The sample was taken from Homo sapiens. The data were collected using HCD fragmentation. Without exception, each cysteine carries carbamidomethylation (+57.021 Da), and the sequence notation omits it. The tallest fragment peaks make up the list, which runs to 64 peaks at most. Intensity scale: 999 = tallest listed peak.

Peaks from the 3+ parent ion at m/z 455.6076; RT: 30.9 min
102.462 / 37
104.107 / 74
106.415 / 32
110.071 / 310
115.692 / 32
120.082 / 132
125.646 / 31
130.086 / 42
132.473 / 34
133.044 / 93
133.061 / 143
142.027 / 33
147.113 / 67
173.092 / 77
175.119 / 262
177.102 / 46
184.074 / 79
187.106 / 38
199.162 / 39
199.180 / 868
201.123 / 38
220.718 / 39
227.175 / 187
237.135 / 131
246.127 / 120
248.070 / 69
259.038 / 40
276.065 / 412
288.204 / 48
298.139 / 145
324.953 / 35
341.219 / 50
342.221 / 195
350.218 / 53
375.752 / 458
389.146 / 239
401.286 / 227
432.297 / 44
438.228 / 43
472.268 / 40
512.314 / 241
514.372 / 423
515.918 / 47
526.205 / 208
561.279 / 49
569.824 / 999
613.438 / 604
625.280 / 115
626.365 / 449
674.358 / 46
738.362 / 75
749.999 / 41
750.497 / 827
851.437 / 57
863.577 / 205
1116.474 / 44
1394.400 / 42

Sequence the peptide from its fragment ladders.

Precursor record: m/z 455.6076 | charge 3+ | neutral mass 1363.801 Da.

Stepping through the y ions from the C-terminus, beginning from water plus a proton (19.018):
y1 175.119: +156.101 = R
y2 288.204: +113.085 = L/I
y3 401.286: +113.082 = L/I
y4 514.372: +113.086 = L/I
y5 613.438: +99.066 = V
y6 750.497: +137.059 = H
y7 863.577: +113.080 = L/I
Interval from the last y ion to the full peptide (MH+): 501.23 = a gap, not read here

Take a proton (1.007) as the start and read the b series from the N-terminus:
b2 227.175: +226.168 = tentatively L/I + L/I
b? 851.437: +624.262 = a gap, not read here

From b 227.175, y 863.577 and the neutral mass: 275.06 = perhaps C(+57.02) + D (order unknown)

From these steps alone: <gap 226.168><gap 275.06>LHVLLLR. L is written for L/I.

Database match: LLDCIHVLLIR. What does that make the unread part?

226.168: LL, 226.168 by calculation
275.06: DC[Carbamidomethyl], 275.058 by calculation
Calculated mass 1363.801 Da; observed 1363.801 Da.

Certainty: 99%
Annotated peaks:
| m/z | ion |
|---|---|
| 110.07 | H immonium |
| 133.04 | C(cam) immonium |
| 175.12 | y(1) |
| 199.18 | a(2) |
| 227.18 | b(2) |
| 237.14 | int HV |
| 248.07 | int DC-CO |
| 276.07 | int DC |
| 288.20 | y(2) |
| 350.22 | int IHV |
| 375.75 | y(6)++ |
| 389.15 | int LDC |
| 401.29 | y(3) |
| 432.30 | y(7)++ |
| 512.31 | y(8)++ |
| 514.37 | y(4) |
| 526.21 | int DCIH |
| 569.82 | y(9)++ |
| 613.44 | y(5) |
| 626.37 | y(10)++ |
| 750.50 | y(6) |
| 851.44 | b(7) |
| 863.58 | y(7) |